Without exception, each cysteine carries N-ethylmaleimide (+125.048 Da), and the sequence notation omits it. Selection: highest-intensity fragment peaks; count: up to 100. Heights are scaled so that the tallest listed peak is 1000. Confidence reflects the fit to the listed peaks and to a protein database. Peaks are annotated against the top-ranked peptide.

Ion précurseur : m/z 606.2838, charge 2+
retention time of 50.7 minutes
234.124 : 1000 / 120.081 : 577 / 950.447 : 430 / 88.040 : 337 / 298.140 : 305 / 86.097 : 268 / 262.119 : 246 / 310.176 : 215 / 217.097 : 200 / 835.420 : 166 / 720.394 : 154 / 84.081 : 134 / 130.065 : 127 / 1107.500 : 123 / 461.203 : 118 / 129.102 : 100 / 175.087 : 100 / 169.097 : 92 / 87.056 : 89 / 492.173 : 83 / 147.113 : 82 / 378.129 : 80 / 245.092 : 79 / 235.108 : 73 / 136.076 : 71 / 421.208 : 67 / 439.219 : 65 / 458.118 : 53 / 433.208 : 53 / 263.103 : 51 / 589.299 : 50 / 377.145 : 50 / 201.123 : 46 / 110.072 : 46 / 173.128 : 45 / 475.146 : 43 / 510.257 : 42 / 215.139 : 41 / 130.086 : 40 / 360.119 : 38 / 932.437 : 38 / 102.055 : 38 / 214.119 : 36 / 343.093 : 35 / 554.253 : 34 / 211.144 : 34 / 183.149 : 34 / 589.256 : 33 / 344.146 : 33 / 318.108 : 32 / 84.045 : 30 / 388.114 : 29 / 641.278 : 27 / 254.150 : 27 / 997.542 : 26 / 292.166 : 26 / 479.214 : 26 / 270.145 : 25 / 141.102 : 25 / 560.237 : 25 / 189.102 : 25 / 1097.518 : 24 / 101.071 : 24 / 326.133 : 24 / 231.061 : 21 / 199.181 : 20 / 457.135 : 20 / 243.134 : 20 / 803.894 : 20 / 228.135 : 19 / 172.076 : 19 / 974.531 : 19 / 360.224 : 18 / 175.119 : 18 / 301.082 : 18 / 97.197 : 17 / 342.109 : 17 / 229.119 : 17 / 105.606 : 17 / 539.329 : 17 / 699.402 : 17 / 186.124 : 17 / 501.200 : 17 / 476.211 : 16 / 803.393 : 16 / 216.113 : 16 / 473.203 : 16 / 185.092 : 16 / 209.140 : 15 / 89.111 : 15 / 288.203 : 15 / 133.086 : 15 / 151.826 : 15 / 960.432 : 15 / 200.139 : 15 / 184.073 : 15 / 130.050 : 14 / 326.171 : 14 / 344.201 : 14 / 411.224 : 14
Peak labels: 147.11 -> y1; 310.18 -> y2; 439.22 -> y3; 510.26 -> y4; 720.39 -> y6; 835.42 -> y7; 950.45 -> y8; 1097.52 -> y9; 262.12 -> b2; 377.15 -> b3; 492.17 -> b4; 129.10 -> y1-H2O; 130.09 -> y1-NH3; 292.17 -> y2-H2O; 421.21 -> y3-H2O; 589.30 -> y5-H2O; 932.44 -> y8-H2O; 245.09 -> b2-NH3; 360.12 -> b3-NH3; 475.15 -> b4-NH3; 87.06 -> a1; 234.12 -> a2; 141.10 -> int(PA-CO); 169.10 -> int(PA); 183.15 -> int(IP-CO); 201.12 -> int(DI-CO); 211.14 -> int(IP); 229.12 -> int(DI); 231.06 -> int(DD); 235.11 -> int(FD-CO); 263.10 -> int(FD); 298.14 -> int(PAE); 326.17 -> int(DIP); 344.15 -> int(DDI); 378.13 -> int(FDD); 411.22 -> int(IPAE); 461.20 -> int(PAEY); 84.05 -> immonium E-H2O; 84.08 -> immonium K-NH3; 86.10 -> immonium L/I; 88.04 -> immonium D; 102.06 -> immonium E; 120.08 -> immonium F; 136.08 -> immonium Y
ID: NFDDIPAEYK
How sure: 99%
Not ruled out: none
PTMs: none
Error: +2.0 ppm
Intensity explained: 76%
Cleavages seen: 8 of 9
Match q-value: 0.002
Protein: Fatty-acid and retinol-binding protein 2 (far-2, P34383)
Termini: one end was not made by the enzyme
Stretches of unproven order: I5-P6

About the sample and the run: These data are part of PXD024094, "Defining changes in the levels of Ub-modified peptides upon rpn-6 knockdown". The sample was prepared from Caenorhabditis elegans. Study of how proteasome loss changes ubiquitinated peptides in young adult Caenorhabditis elegans. Day-5 adult worms were fed control vector RNAi or rpn-6 RNAi, and diGly-modified peptides were enriched and quantified label-free. Worms lysed in urea, trypsin digested, diGly (K-ε-GG) antibody enrichment of Ub-peptides, C18 StageTip cleanup, label-free LC-MS/MS on Q Exactive Plus. Experimental condition: material: whole worms; genotype: wild type; time: day 5 of adulthood; extract: diGly (K-ε-GG) peptide enrichment; treatment: vector RNAi (control). The protein sample was treated with trypsin for digestion. Fragmentation mode: HCD.